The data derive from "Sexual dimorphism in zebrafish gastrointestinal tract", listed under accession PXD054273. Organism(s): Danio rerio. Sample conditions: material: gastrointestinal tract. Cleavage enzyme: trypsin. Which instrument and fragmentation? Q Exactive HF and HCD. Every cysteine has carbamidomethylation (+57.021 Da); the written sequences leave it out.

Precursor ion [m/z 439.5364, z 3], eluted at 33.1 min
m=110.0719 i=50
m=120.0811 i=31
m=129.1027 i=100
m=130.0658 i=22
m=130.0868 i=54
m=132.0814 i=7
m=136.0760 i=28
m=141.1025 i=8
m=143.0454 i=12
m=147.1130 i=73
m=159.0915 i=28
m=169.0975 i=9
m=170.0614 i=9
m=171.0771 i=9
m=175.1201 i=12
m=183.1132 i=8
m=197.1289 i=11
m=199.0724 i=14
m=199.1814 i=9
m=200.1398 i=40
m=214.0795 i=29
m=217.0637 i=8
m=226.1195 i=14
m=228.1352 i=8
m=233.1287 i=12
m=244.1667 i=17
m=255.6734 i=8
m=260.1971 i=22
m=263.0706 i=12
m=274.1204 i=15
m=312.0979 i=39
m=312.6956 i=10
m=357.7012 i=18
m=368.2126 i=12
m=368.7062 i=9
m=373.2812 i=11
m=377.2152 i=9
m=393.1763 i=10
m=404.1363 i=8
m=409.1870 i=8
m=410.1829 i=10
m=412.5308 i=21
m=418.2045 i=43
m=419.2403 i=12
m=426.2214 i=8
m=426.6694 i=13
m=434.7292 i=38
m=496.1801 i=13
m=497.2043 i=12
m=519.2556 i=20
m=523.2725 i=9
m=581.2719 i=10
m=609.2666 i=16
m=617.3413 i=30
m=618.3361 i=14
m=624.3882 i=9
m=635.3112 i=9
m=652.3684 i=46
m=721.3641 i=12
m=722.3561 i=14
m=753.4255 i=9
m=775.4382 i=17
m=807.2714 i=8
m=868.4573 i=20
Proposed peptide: M[Oxidation]DWDENHIIK, 0.99
Mods: oxidation on M1; Theoretical neutral mass: 1315.5867 Da; Error: +0.5 ppm; Matched intensity: 47%; Bond coverage: 8 of 9; Protein match: Tetraspanin (cd82a, F1Q6P4); Residues: 155-164; Organism: Danio rerio; Precursor neutral mass: 1315.587 Da
Ion assignments: 147.11 y1, 260.20 y2, 373.28 y3, 255.67 y4++, 624.39 y5, 312.70 y5++, 753.43 y6, 377.22 y6++, 868.46 y7, 434.73 y7++, 263.07 b2, 807.27 b6, 129.10 y1-H2O, 130.09 y1-NH3, 368.21 y6-H2O++, 368.71 y6-NH3++, 426.22 y7-NH3++, 519.26 y8-NH3++, 199.07 b2-CH4SO, 418.20 parent-CH4SO+++, 496.18 internal DENH, 110.07 H immonium, 159.09 W immonium